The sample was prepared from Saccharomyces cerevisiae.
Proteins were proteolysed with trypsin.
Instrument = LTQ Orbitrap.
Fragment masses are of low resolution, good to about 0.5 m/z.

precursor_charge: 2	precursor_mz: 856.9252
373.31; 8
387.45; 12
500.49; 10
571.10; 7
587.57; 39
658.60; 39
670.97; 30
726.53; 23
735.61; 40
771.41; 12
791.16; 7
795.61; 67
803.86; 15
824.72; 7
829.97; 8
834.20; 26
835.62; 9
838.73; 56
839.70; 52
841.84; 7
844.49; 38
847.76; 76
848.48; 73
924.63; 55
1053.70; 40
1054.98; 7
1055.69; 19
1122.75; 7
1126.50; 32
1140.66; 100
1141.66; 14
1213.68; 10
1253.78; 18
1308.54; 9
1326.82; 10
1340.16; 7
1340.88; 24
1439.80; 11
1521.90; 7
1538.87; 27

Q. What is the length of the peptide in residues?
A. Length: 15 residues.

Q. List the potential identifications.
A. NEESLSEEHASLLVR
Chance of being right: 99%
Other candidates: n/a

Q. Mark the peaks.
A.
* 373.31 = b3
* 387.45 = y3
* 500.49 = y4
* 571.10 = y10++
* 587.57 = y5
* 658.60 = y6
* 670.97 = y12++
* 726.53 = y13-H2O++
* 735.61 = y13++
* 771.41 = b7-H2O
* 791.16 = y14-H2O++
* 795.61 = y7
* 847.76 = parent-H2O++
* 924.63 = y8
* 1053.70 = y9
* 1055.69 = b9
* 1122.75 = y10-H2O
* 1126.50 = b10
* 1140.66 = y10
* 1141.66 = y10 isotope
* 1213.68 = b11
* 1253.78 = y11
* 1326.82 = b12
* 1340.88 = y12
* 1439.80 = b13
* 1521.90 = b14-NH3
* 1538.87 = b14

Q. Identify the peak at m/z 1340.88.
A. Ion y12 is the peak at m/z 1340.88: the last 12 residues (SLSEEHASLLVR), charge 1+.

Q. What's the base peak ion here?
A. For m/z 1140.66, the assignment is y10: the last 10 residues (SEEHASLLVR), charge 1+.

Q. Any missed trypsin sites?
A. Zero.

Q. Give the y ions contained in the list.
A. y3, y4, y5, y6, y7, y8, y9, y10, y11, y12 and y13.